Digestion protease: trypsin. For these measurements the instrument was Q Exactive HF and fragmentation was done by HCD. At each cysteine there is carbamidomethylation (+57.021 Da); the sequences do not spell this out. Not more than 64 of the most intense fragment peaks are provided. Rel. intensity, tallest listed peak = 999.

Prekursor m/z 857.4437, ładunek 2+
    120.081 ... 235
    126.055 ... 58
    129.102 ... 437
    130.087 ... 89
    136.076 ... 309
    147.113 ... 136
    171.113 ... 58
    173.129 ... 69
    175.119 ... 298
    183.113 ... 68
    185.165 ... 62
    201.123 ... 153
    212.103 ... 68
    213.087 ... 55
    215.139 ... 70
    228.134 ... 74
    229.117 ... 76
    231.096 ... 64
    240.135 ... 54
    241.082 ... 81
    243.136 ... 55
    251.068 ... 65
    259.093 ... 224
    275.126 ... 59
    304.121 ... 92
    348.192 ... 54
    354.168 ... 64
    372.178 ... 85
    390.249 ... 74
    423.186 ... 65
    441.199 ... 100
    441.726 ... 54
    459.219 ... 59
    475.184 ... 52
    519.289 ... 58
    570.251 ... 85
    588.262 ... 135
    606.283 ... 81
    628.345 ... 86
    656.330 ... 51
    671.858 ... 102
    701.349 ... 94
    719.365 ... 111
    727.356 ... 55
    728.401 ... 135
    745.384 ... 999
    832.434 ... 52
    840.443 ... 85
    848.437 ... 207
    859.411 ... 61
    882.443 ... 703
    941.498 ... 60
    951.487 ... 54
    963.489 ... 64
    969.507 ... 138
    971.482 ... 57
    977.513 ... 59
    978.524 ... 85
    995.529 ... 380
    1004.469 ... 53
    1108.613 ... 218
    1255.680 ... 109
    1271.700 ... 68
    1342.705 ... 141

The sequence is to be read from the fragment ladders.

Precursor neutral mass is 1712.873 Da (m/z 857.4437, charge state 2+).

The y series is read from the C-terminus and starts from water plus a proton (19.018):
y1 175.119: +156.101 = R
y3 390.249: +215.130 = a gap (could be K + S, in either order)
y4 519.289: +129.040 = E
y6 745.384: +226.095 = a gap (could be E + P, in either order)
y7 882.443: +137.059 = H
y8 995.529: +113.086 = L/I
y9 1108.613: +113.084 = L/I
y10 1255.680: +147.067 = F
y11 1342.705: +87.025 = S
End of the y ladder to MH+: 371.18 = a stretch that the mass alone does not identify

b series (read from the N-terminus; start 1.007, a proton):
b2 259.093: +258.086 = tentatively E + E
b3 372.178: +113.085 = L/I
b5 606.283: +234.105 = a gap (could be A + Y, or F + S, or H + P, in either order)
b6 719.365: +113.082 = L/I
b8 969.507: +250.142 = a gap (could be H + L/I, in either order)

What the steps support is [gap 258.086]LSFLLH[gap 226.095]E[gap 215.130]R; they leave the rest open. Leu and Ile weigh the same, so both are written L.

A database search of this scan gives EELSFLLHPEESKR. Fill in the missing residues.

The gap of 258.086 is EE, calculated 258.085.
The gap of 226.095 is PE, calculated 226.095.
The gap of 215.130 is SK, calculated 215.127.
Whole peptide: calculated 1712.873 Da, measured 1712.873.

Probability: 0.99
Fragment ions:
* 120.081 = immonium F
* 173.129 = internal-LS-CO
* 175.119 = y1
* 183.113 = internal-LS-H2O
* 201.123 = internal-LS
* 215.139 = internal-EL-CO
* 231.096 = a2
* 241.082 = b2-H2O
* 243.136 = internal-EL
* 259.093 = b2
* 348.192 = internal-LSF
* 354.168 = b3-H2O
* 372.178 = b3
* 390.249 = y3
* 441.199 = b4-H2O
* 441.726 = y7++
* 519.289 = y4
* 588.262 = b5-H2O
* 606.283 = b5
* 628.345 = y10++
* 671.858 = y11++
* 701.349 = b6-H2O
* 719.365 = b6
* 728.401 = y12++
* 745.384 = y6
* 848.437 = precursor-H2O++
* 882.443 = y7
* 951.487 = b8-H2O
* 969.507 = b8
* 977.513 = y8-H2O
* 995.529 = y8
* 1108.613 = y9
* 1255.680 = y10
* 1342.705 = y11